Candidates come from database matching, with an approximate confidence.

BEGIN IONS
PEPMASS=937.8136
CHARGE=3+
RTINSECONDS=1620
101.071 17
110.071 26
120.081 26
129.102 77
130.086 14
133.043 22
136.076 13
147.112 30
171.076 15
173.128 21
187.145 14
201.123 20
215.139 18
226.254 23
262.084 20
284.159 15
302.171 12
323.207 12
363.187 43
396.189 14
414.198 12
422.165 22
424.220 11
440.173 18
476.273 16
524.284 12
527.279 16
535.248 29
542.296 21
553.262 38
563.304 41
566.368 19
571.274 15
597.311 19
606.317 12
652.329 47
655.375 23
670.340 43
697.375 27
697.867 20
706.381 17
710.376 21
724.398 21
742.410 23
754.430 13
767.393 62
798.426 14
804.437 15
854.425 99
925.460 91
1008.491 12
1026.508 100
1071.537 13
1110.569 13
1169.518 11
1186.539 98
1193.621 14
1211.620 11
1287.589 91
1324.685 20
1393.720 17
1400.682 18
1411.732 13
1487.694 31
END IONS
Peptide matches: unknown

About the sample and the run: The protease used was trypsin. The mass spectrometer was Orbitrap Exploris 480.